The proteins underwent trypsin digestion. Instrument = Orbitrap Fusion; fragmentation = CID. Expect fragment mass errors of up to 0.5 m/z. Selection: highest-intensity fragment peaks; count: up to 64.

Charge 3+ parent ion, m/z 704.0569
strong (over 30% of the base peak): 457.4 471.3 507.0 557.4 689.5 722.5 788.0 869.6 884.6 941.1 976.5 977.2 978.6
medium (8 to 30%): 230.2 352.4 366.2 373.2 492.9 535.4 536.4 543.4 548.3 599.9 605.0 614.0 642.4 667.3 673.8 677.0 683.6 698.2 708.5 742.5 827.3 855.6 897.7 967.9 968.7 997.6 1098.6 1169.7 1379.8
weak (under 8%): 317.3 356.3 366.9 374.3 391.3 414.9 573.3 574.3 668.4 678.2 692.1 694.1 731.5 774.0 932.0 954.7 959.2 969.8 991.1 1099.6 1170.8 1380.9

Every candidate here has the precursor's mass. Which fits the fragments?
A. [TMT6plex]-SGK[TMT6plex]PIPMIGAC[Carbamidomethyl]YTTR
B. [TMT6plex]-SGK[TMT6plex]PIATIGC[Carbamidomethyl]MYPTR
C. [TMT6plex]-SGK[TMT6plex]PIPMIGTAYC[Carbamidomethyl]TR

[TMT6plex]-SGK[TMT6plex]PIATIGC[Carbamidomethyl]MYPTR, listed as B. Totals of matched b and y ions: 12 for A, 25 for B and 12 for C.

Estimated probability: 0.99
Annotated peaks:
* 373.2 = y3
* 536.4 = y4
* 667.3 = y5
* 827.3 = y6
* 884.6 = y7
* 997.6 = y8
* 1098.6 = y9
* 1169.7 = y10
* 1379.8 = y12
* 897.7 = y14++
* 317.3 = b1
* 374.3 = b2
* 731.5 = b3
* 471.3 = b5++
* 507.0 = b6++
* 557.4 = b7++
* 614.0 = b8++
* 722.5 = b10++
* 788.0 = b11++
* 968.7 = b14++
* 605.0 = b8-H2O++
* 698.2 = precursor-H2O+++
* 668.4 = y5 isotope
* 1099.6 = y9 isotope
* 1170.8 = y10 isotope
* 1380.9 = y12 isotope